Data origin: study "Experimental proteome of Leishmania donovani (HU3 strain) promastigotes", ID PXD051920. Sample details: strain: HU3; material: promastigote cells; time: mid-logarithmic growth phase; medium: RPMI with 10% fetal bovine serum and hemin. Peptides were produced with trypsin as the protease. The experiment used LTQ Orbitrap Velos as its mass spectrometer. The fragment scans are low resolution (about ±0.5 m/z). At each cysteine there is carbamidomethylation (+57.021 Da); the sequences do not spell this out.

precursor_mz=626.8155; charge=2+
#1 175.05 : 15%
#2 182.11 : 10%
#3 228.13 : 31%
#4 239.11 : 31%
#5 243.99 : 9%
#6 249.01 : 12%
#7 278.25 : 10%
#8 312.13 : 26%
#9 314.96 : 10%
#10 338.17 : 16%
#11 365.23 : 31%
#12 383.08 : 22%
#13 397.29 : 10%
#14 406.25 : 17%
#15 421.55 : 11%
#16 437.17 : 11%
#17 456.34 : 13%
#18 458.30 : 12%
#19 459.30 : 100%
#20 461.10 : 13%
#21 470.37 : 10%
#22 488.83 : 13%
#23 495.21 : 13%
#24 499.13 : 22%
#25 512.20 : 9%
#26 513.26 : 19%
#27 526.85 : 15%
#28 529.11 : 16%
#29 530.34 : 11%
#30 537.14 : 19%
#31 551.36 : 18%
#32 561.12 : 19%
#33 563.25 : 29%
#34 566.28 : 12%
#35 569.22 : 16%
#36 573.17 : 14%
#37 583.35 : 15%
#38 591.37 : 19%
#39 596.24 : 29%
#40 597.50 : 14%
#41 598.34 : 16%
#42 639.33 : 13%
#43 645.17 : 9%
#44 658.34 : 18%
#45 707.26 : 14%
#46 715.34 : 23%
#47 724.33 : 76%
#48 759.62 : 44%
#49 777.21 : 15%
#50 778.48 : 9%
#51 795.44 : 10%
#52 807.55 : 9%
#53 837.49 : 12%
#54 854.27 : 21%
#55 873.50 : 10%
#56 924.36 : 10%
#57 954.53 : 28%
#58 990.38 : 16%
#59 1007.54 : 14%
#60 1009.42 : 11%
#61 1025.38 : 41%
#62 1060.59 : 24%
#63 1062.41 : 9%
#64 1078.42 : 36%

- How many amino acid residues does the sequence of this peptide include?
  Number of residues: 10.

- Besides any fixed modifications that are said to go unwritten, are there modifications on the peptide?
  No reportable modification.

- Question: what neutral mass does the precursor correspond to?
  From (m/z − 1.00728) × 2 we get 1251.616 Da.

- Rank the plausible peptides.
  1) QVATEQHFHR, very high, 99%

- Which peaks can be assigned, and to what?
  y3 = 459.30; y5 = 724.33; y8 = 1025.38; b9 = 1078.42; b2 = 228.13; y4 = 596.24; y7 = 954.53; y2 = 312.13; b4-NH3 = 383.08; y8 2+ = 513.26; y1 = 175.05; y5-NH3 = 707.26; b6-H2O = 639.33; b8-NH3 = 924.36; b5-NH3 = 512.20